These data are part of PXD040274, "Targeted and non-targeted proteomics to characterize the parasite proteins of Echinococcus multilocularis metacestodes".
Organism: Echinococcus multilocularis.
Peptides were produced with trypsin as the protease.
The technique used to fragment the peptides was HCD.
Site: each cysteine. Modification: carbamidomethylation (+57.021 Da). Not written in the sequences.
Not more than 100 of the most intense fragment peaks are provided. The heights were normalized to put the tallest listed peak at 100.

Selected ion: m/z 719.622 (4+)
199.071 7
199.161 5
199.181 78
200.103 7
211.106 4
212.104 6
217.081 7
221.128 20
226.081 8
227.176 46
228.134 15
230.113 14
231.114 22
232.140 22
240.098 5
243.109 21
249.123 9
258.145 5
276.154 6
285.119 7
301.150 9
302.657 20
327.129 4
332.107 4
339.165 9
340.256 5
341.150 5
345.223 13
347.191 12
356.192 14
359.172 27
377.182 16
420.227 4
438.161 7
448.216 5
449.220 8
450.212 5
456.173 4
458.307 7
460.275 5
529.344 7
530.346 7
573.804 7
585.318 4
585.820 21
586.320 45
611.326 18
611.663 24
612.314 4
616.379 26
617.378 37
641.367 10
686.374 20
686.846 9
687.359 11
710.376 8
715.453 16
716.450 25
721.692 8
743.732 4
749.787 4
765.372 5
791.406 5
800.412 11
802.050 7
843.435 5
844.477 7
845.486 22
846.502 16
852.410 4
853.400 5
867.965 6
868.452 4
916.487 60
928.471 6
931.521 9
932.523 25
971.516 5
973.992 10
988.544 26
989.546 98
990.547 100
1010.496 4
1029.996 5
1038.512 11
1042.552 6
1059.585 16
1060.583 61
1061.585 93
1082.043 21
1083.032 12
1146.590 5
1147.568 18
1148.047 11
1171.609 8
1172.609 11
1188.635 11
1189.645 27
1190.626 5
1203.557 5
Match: LILNQMSEDPSALREHLQNPEIAEK - very strong, 99%
Modified residues: none; Molecular formula: C123H203N35O42S; Matched intensity: 25%; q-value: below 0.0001; Protein match: Stress-induced-phosphoprotein 1 (EmuJ_000264900, A0A087W2F4); Residues: 531-555; Protein's organism: Echinococcus multilocularis; Observed mass: 2874.459 Da; Residues the ladder does not order: N4-Q5, S7-E8, S11-H16, P20-E21, E24-K25
Assignments: 199.181 [a2], 227.176 [b2], 258.145 [y2-18], 276.154 [y2], 332.107 [int SED], 340.256 [b3], 347.191 [y3], 356.192 [int LNQ], 460.275 [y4], 611.326 [y16^3], 611.663 [y16^3 M+1], 612.314 [b16^3], 686.374 [y6], 721.692 [y19^3], 765.372 [y20^3], 800.412 [y7], 867.965 [y15^2], 916.487 [y16^2], 928.471 [y8], 973.992 [y17^2], 1029.996 [y18-17^2], 1038.512 [b18^2], 1082.043 [y19^2], 1147.568 [y20^2]